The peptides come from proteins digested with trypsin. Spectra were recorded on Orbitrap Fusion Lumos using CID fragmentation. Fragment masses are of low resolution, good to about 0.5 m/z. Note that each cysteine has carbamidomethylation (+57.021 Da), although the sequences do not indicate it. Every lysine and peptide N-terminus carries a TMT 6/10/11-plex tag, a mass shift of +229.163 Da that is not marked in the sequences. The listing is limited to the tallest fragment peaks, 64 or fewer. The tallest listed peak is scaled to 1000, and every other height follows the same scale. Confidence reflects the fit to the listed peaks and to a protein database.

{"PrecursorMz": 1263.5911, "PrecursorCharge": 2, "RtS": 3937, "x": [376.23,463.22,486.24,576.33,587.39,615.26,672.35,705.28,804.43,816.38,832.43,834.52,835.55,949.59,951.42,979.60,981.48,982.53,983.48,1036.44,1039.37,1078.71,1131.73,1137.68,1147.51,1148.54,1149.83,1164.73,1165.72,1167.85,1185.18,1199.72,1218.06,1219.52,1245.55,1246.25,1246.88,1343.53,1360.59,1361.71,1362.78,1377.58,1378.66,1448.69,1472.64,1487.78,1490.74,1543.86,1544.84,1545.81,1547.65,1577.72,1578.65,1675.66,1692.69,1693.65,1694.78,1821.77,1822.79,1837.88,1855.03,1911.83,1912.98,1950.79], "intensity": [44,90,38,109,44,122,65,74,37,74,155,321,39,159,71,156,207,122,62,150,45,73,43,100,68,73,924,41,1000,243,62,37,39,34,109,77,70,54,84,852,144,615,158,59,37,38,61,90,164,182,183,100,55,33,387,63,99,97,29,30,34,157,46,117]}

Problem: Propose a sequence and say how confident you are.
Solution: QQEGCFGEPDAEDEELSK
Match confidence: 99%

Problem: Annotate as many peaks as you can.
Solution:
- b8, 1165.72
- y8, 1149.83
- y10, 1361.71
- b10, 1377.58
- b13, 1692.69
- y5, 834.52
- y12, 1547.65
- y6, 949.59
- b10 isotope, 1378.66
- y15, 1911.83
- b6, 979.60
- b5, 832.43
- b7, 1036.44
- y10 isotope, 1362.78
- b3, 615.26
- b15, 1950.79
- b9-NH3, 1245.55
- y3, 576.33
- b12, 1577.72
- a8, 1137.68
- y13, 1694.78
- b14, 1821.77
- y2, 463.22
- b10-NH3, 1360.59
- y7, 1078.71
- b8-NH3, 1148.54
- a6, 951.42
- b8-H2O, 1147.51
- b4, 672.35
- b13 isotope, 1693.65
- y11, 1490.74
- b11, 1448.69
- b12 isotope, 1578.65
- y10-H2O, 1343.53
- y15 isotope, 1912.98
- y1, 376.23
- a3, 587.39
- y8-H2O, 1131.73
- y5 isotope, 835.55
- b2, 486.24
- y11-H2O, 1472.64
- a5, 804.43
- b13-NH3, 1675.66
- y14-NH3, 1837.88
- b14 isotope, 1822.79

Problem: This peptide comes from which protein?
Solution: UPF0764 protein C16orf89 (C16orf89, Q6UX73), residues 281 to 298.

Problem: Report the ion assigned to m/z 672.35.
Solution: The peak at m/z 672.35 belongs to b4, i.e. the first 4 residues (QQEG), charge 1+.

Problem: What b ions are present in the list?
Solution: b2, b3, b4, b5, b6, b7, b8, b10, b11, b12, b13, b14 and b15.

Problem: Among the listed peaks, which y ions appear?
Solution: y1, y2, y3, y5, y6, y7, y8, y10, y11, y12, y13 and y15.